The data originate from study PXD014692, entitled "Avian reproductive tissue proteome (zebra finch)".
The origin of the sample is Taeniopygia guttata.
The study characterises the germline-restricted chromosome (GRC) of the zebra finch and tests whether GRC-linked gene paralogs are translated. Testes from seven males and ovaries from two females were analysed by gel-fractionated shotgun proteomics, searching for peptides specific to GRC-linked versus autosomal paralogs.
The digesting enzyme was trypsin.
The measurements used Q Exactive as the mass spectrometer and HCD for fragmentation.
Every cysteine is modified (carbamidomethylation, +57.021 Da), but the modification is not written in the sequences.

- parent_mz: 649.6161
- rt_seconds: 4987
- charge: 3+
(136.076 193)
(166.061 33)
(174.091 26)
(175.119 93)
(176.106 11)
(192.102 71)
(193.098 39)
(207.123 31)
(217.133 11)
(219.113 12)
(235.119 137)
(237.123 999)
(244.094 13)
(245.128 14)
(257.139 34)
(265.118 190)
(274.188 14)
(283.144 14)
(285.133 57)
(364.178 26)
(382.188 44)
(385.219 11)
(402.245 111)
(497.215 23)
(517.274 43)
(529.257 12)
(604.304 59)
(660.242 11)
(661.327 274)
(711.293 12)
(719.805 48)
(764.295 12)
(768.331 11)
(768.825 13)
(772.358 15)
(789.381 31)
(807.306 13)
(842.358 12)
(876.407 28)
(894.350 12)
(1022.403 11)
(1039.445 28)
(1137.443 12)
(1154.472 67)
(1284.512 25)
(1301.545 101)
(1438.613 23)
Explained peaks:
y1+	175.119
y2+	274.188
y3+	402.245
y4+	517.274
y5+	604.304
y6+	661.327
y7+	789.381
y9+	1039.445
y10+	1154.472
y11+	1301.545
y12+	1438.613
y12++	719.805
y13++	768.331
b2+	265.118
y3-NH3+	385.219
y7-NH3+	772.358
y10-NH3+	1137.443
y11-NH3+	1284.512
y12-NH3++	711.293
b13-H2O++	764.295
a2+	237.123
int. PH-CO	207.123
int. FP-CO	217.133
int. PH	235.119
int. DQ	244.094
int. FP	245.128
int. HF-CO	257.139
int. HF	285.133
int. FPH	382.188
int. PHFD	497.215
int. FPHF	529.257
int. PHFDM(+31.99)	660.242
imm. Y	136.076
First choice: TYFPHFDM(+31.99)SQGSDQVR 90%
PTMs: dioxidation on M8; Theoretical neutral mass: 1945.8265 Da; Precursor mass error: -0.0 ppm; Bonds covered: 13 of 15; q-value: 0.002; Organism: Taeniopygia guttata; Observed mass: 1945.826 Da